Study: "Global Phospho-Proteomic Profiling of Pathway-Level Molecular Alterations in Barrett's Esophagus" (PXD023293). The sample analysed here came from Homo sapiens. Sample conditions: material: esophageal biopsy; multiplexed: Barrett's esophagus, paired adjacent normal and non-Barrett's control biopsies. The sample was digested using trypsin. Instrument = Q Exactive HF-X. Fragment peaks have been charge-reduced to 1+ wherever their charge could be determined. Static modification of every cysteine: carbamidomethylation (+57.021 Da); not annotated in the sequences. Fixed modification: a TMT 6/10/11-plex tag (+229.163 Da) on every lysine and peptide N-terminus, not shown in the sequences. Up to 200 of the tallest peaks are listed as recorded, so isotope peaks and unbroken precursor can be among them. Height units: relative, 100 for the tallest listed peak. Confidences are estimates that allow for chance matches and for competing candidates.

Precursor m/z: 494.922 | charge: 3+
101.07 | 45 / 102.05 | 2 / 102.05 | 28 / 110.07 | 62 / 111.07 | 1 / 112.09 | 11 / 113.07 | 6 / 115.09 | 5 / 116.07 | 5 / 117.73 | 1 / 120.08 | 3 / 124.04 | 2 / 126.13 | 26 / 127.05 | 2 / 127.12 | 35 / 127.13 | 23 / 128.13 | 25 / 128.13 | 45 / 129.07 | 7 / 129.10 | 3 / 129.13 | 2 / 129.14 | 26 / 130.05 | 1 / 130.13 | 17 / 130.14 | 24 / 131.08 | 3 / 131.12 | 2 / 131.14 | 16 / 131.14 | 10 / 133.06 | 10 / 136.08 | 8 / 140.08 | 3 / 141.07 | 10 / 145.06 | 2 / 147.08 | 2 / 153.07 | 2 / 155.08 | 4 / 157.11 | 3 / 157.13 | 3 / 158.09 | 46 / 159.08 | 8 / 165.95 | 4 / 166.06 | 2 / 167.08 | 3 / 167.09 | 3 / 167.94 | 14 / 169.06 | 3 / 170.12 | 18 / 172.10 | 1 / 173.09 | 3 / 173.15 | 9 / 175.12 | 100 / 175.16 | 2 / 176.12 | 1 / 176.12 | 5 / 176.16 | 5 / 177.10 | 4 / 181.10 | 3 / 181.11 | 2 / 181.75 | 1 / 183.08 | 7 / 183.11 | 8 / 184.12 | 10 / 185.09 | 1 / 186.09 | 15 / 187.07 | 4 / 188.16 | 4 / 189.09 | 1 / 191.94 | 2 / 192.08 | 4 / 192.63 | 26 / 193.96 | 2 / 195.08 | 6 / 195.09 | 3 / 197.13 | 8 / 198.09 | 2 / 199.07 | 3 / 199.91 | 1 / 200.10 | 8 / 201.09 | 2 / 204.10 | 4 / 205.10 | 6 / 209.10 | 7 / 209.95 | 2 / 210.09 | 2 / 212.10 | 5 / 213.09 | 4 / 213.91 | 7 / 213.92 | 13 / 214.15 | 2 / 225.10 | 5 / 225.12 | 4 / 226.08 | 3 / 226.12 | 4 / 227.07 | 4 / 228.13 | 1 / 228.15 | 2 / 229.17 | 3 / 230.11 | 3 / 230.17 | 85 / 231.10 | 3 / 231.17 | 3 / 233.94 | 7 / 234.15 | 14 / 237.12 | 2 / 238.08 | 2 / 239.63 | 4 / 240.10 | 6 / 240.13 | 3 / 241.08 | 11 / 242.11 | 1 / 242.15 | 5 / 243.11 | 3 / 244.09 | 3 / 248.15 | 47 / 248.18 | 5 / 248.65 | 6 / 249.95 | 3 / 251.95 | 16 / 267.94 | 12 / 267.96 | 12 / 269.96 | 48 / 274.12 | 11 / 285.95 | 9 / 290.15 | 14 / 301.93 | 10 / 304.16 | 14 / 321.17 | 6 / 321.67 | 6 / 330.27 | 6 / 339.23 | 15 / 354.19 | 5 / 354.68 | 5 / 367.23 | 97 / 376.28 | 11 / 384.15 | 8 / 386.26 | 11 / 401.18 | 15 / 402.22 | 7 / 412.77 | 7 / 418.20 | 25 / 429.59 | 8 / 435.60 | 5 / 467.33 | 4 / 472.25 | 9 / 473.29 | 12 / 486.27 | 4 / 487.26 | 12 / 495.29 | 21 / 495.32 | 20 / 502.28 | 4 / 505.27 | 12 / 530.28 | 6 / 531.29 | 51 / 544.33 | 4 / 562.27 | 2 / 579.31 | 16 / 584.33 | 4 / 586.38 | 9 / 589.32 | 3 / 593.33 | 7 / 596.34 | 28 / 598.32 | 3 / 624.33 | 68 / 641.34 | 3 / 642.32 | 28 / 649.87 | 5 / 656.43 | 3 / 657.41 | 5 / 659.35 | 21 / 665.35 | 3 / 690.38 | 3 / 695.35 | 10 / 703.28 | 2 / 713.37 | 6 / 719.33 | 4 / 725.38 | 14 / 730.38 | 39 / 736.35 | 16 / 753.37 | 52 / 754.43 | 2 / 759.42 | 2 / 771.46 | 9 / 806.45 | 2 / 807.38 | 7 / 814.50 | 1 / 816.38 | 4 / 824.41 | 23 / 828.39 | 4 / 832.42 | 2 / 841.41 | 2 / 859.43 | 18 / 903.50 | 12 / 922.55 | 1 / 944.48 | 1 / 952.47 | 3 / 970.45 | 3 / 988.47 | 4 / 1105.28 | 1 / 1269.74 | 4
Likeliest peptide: HQEEAQLQDR [0.99]
Mods: only the fixed ones
Formula: C58[13C]4H100N19[15N]O22
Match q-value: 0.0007
Precursor neutral mass: 1481.744 Da
Order not shown by the fragments: none
Labelled peaks: 101.07 [immonium Q] | 102.05 [immonium E] | 110.07 [immonium H] | 111.07 [immonium H isotope] | 112.09 [immonium R-NH3] | 126.13 [tag reporter] | 127.12 [tag reporter] | 127.13 [tag reporter] | 128.13 [tag reporter] | 128.13 [tag reporter] | 129.13 [tag reporter] | 129.14 [tag reporter] | 130.13 [tag reporter] | 130.14 [tag reporter] | 131.14 [tag reporter] | 131.14 [tag reporter] | 157.11 [y1-H2O] | 158.09 [y1-NH3] | 173.09 [int. EA-CO] | 175.12 [y1] | 176.12 [y1 isotope] | 183.08 [int. EA-H2O] | 184.12 [b1 2+] | 200.10 [int. AQ] | 201.09 [int. EA] | 214.15 [int. QL-CO] | 230.17 [tag ion] | 231.17 [tag ion isotope] | 239.63 [b2-NH3 2+] | 242.15 [int. QL] | 244.09 [int. QD] | 248.15 [b2 2+] | 248.65 [b2 2+ isotope] | 290.15 [y2] | 304.16 [b3-NH3 2+] | 321.17 [y5-H2O 2+] | 339.23 [a1] | 367.23 [b1] | 401.18 [y3-NH3] | 418.20 [y3] | 531.29 [y4] | 596.34 [a3] | 624.33 [b3] | 641.34 [y5-H2O] | 642.32 [y5-NH3] | 659.35 [y5] | 725.38 [a4] | 730.38 [y6] | 736.35 [b4-NH3] | 753.37 [b4] | 807.38 [b5-NH3] | 824.41 [b5] | 841.41 [y7-H2O] | 859.43 [y7] | 952.47 [b6] | 970.45 [y8-H2O] | 988.47 [y8]